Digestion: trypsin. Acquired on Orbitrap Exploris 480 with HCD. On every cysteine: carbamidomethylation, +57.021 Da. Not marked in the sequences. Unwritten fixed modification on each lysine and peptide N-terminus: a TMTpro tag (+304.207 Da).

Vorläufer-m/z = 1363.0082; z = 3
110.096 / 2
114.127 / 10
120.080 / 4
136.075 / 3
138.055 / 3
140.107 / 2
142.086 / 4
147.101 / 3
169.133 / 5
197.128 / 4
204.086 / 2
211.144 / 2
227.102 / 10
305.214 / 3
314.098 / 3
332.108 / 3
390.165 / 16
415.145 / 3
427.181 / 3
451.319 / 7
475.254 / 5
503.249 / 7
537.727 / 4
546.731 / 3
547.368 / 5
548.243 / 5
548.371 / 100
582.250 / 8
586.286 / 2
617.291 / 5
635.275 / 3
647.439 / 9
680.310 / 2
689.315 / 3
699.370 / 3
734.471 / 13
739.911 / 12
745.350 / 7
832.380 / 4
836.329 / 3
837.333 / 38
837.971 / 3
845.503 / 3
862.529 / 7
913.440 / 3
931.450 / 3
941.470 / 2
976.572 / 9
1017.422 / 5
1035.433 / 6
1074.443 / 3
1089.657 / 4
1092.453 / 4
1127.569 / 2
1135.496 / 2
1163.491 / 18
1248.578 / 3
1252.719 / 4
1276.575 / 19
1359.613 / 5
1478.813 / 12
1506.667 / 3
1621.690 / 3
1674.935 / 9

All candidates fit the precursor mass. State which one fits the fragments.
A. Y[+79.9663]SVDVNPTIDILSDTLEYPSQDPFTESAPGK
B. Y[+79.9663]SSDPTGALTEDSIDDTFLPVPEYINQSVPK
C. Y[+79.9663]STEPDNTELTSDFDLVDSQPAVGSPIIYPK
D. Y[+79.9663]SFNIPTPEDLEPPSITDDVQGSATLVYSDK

Answer B: Y[+79.9663]SSDPTGALTEDSIDDTFLPVPEYINQSVPK. b and y ions that find a matching peak: 3 for A, 21 for B, 4 for C and 3 for D.

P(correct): 99%
Identified fragments:
mz,ion
451.32,y1+ +K
548.37,y2+ +P
647.44,y3+ +V
734.47,y4+ +S
862.53,y5+ +Q
976.57,y6+ +N
1089.66,y7+ +I
1252.72,y8+ +Y
1478.81,y10+ +PE
739.91,y10++
1674.94,y12+ +PV
837.97,y12++
548.24,b1+ +Y[+79.9663]
635.28,b2+ +S
837.33,b4+ +SD
1035.43,b6+ +PT
1092.45,b7+ +G
1163.49,b8+ +A
1276.58,b9+ +L
1506.67,b11+ +TE
1621.69,b12+ +D
845.50,y5-NH3+
1017.42,b6-H2O+
1074.44,b7-H2O+
1359.61,b10-H2O+
1135.50,a8+
1248.58,a9+
169.13,internal PV-CO
197.13,internal PV
211.14,internal LP
227.10,internal PE
314.10,internal EDS-H2O
332.11,internal EDS
390.17,internal PEY
503.25,internal PEYI
586.29,internal PVPEY
617.29,internal PEYIN
699.37,internal PVPEYI
745.35,internal PEYINQ
120.08,imm F
136.08,imm Y
305.21,cleaved tag